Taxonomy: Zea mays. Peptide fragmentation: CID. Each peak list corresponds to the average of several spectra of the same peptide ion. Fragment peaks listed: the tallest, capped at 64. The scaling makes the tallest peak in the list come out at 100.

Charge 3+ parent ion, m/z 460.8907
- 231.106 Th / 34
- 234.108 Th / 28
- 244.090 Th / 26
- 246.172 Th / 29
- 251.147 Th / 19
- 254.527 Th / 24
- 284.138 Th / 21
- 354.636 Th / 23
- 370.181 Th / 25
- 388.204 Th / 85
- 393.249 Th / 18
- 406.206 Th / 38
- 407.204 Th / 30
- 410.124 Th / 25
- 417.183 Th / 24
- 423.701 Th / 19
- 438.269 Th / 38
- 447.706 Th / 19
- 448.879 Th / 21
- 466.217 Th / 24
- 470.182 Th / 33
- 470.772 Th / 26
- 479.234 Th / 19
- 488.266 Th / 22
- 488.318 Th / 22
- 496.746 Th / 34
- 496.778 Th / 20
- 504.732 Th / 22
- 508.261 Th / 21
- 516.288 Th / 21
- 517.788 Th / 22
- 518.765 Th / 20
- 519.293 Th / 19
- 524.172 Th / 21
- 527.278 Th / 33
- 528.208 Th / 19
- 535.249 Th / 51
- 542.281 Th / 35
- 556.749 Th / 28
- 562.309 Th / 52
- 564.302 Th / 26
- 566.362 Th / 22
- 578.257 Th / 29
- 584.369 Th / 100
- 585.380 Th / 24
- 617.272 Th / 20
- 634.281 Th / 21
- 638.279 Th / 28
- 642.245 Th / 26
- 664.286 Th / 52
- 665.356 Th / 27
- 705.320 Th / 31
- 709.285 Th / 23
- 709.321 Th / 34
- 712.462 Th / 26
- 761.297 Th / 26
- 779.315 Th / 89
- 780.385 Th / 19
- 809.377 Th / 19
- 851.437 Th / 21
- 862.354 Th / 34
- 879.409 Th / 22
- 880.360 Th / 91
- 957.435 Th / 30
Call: LHHLTDEEC[+57.0215]VK, 99%
Theoretical neutral mass: 1379.6503 Da
Matched intensity: 30%
Bonds covered: 8 of 10
Order taken from the database: C9-K11
Matched peaks:
406.206	y3+
535.249	y4+
664.286	y5+
779.315	y6+
880.360	y7+
634.281	y10++
251.147	b2+
388.204	b3+
423.701	b7++
761.297	y6-H2O+
862.354	y7-H2O+
556.749	y9-H2O++
957.435	b8-H2O+